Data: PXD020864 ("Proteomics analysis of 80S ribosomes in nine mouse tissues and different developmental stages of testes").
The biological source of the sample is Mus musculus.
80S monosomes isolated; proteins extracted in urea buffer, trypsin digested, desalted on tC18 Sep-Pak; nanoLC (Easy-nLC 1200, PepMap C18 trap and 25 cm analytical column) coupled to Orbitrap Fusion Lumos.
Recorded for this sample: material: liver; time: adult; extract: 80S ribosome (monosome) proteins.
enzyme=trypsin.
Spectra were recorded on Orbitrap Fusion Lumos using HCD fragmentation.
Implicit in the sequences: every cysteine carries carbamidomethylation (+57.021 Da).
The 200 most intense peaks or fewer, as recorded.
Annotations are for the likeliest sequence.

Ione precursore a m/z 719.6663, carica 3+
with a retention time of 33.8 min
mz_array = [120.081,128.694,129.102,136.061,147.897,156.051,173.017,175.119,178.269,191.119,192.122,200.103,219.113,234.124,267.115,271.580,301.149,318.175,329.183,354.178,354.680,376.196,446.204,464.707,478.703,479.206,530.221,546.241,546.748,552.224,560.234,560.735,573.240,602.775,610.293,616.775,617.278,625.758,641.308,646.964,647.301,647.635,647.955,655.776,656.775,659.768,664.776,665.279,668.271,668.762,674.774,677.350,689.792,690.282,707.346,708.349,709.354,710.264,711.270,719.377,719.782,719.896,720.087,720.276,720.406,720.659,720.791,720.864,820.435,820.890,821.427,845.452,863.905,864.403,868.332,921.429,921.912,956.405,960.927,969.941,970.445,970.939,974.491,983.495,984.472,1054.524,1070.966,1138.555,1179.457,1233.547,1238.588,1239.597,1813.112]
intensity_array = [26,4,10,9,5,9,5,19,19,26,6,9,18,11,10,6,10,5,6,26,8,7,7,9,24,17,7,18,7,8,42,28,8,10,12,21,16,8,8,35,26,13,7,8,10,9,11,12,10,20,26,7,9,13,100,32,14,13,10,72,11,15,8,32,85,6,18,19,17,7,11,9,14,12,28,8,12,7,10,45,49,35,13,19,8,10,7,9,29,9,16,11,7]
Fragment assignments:
175.119 y1 +R
376.196 y4 +GGS
610.293 y6 +FS
707.346 y7 +P
354.178 y7²⁺
820.435 y8 +L
983.495 y9 +Y
1054.524 y10 +A
863.905 y16²⁺
921.429 y17²⁺ +D
969.941 y18²⁺ +P
646.964 y18³⁺
219.113 b2 +FA
446.204 y5-NH3
960.927 y18-H2O²⁺
191.119 a2
120.081 immonium F
192.122 a2 13C
354.680 y7²⁺ 13C
647.301 y18³⁺ 13C
647.635 y18³⁺ 13C2
708.349 y7 13C
709.354 y7 13C2
864.403 y16²⁺ 13C
970.445 y18²⁺ 13C
970.939 y18²⁺ 13C2
Call: FAPDSSHHSHAYLPFSGGSR (confident, 99%)
Modified residues: none
Elemental formula: C96H133N29O29
Precursor error: -2.5 ppm
Bond coverage: 10 of 19
Source protein: Cytochrome P450 4A14 (Cyp4a14, O35728)
Position in protein: 433-452